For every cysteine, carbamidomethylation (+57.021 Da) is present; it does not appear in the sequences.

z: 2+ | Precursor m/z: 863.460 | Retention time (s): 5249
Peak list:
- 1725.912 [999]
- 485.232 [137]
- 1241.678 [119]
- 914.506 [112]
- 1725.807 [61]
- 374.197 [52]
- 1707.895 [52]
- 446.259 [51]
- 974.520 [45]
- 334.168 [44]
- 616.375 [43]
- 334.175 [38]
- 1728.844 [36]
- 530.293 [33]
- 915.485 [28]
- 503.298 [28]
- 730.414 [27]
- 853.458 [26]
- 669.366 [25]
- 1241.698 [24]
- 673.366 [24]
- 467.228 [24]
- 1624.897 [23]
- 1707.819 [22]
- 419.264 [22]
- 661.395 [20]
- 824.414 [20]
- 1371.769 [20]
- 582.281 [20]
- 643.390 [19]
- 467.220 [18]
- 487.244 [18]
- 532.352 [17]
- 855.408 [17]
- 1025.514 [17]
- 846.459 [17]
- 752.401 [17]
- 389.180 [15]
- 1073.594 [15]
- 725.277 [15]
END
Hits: {"TPSAQPAVTTVQEQLR": "fairly confident"}
Monoisotopic mass: 1724.9057 Da
Backbone bonds with an ion: 7 of 15
Source protein: spleen exonuclease (Pld4, A6KBW2)
Taxon: Rattus norvegicus
Order not shown by the fragments: P2-Q5, T10-V11, Q12-R16
Ion assignments: 673.366 -> y5 | 974.520 -> y8 +TTV | 1073.594 -> y9 +V | 1241.678 -> y11 +PA | 1624.897 -> y15 | 485.232 -> b5 | 582.281 -> b6 +P | 752.401 -> b8 +AV | 853.458 -> b9 +T | 467.228 -> b5-H2O | 1725.912 -> parent

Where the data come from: The biological material was derived from Rattus norvegicus. Experimental condition: material: microglia sorted from substantia nigra; extract: tryptic peptides (SP3). Protease: trypsin. Data were collected on timsTOF Pro 2.